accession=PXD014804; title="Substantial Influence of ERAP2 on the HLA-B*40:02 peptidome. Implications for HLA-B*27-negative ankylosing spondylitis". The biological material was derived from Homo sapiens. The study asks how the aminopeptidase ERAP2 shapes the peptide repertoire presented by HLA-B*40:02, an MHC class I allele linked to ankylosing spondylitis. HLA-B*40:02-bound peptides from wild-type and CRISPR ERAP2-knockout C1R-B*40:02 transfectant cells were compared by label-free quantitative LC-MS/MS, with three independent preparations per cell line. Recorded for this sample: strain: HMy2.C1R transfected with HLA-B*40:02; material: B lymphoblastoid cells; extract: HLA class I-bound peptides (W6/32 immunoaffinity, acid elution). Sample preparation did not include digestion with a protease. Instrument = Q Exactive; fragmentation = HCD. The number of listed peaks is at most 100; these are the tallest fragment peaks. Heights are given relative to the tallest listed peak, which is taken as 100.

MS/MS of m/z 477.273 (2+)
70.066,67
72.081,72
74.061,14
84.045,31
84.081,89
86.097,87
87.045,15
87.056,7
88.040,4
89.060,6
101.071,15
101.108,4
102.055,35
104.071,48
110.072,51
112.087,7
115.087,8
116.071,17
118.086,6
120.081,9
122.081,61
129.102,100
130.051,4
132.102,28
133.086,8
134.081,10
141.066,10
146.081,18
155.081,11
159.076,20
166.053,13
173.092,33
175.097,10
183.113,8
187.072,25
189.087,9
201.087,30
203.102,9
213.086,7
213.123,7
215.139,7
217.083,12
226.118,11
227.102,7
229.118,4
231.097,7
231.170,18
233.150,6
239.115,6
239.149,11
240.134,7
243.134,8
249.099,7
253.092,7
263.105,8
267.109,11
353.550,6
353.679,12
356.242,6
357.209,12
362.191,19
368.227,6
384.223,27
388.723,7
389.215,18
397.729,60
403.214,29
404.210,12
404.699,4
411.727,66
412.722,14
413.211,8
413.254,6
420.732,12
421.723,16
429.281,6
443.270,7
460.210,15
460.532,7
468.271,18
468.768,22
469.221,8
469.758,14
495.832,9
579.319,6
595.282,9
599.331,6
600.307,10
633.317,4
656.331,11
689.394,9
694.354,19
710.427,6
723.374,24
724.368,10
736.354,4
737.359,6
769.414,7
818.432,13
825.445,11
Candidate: KDKVDHVI
Conf.: 90%
PTMs: none; Chemical formula: C42H72N12O13; Matched intensity: 33%; Bond coverage: 5 of 7; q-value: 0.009; From protein: Cullin-4A (CUL4A, Q13619); Location: 369-376; Observed mass: 952.531 Da
Identified fragments:
V immonium 72.08
K-NH3 immonium 84.08
L/I immonium 86.10
D immonium 88.04
a1 101.11
H immonium 110.07
y1 132.10
b2-H2O 226.12
b2-NH3 227.10
y2 231.17
b6-NH3++ 353.68
b6++ 362.19
y3 368.23
b7-NH3++ 403.21
b7++ 411.73
parent-H2O++ 468.27
parent-NH3++ 468.77
y6 710.43
b6 723.37
y7 825.45